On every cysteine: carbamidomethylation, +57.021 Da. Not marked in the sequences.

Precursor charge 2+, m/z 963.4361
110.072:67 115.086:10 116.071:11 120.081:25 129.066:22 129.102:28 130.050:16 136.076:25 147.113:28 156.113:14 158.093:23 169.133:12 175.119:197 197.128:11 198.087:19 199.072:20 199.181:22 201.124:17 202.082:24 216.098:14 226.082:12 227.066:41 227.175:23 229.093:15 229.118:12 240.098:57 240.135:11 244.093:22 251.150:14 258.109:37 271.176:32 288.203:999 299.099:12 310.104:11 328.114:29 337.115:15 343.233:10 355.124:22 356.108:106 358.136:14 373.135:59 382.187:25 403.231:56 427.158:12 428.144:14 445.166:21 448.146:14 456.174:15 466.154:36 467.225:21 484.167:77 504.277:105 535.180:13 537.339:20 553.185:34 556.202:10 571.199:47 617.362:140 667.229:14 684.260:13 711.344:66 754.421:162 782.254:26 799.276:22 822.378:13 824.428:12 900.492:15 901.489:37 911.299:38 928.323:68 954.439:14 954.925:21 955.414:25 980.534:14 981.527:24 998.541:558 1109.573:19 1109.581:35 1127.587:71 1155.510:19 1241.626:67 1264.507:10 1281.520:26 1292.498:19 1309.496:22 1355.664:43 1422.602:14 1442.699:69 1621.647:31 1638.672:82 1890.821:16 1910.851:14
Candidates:
- [-17.0265]-QDEQSNNEPFHLTDIR, high, 99%
Modifications: cyclisation to pyroglutamate on the N-terminus; Chemical formula: C81H120N24O31; Monoisotopic mass: 1924.8551 Da; Error: +1.3 ppm; Share of listed intensity explained: 86%; Bond coverage: 14 of 15; Order not fixed by the main ion series: Q1-D2
Peak identities: y1 175.119, y2 288.203, y3 403.231, y4 504.277, y5 617.362, y6 754.421, y7 901.489, y8 998.541, y9 1127.587, y10 1241.626, y11 1355.664, y12 1442.699, b2 227.066, b3 356.108, b4 484.167, b5 571.199, b8 928.323, b11 1309.496, b12 1422.602, b14 1638.672, y1-17 158.093, y2-17 271.176, y8-18 980.534, y9-18 1109.573, b4-18 466.154, b5-18 553.185, b6-18 667.229, b7-17 782.254, b8-17 911.299, b14-17 1621.647, a2 199.072, a3 328.114, a4 456.174, a11 1281.520, precursor-17^2 954.925, int(QS-18) 198.087, int(DI-28) 201.124, int(SN) 202.082, int(QS) 216.098, int(NE-18) 226.082, int(NN) 229.093, int(DI) 229.118, int(EQ-18) 240.098, int(NE) 244.093, int(HL) 251.150, int(EQ) 258.109, int(DEQ-18) 355.124, int(NNE) 358.136, int(DEQ) 373.135, int(PFH) 382.187, int(SNNE) 445.166, int(HLTD) 467.225, int(PFHLTD) 711.344, imm. H 110.072, imm. F 120.081

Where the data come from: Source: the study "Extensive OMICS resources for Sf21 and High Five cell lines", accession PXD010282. Species in the dataset: Spodoptera frugiperda and Trichoplusia ni. Recorded for this sample: strain: Sf21; material: cells; extract: tryptic peptides, high pH reversed-phase prefractionated; method: MaxQuant Andromeda peak list, HCD FTMS. For digestion, trypsin was used. Fragments with a clear isotope pattern were recalculated as singly charged ions.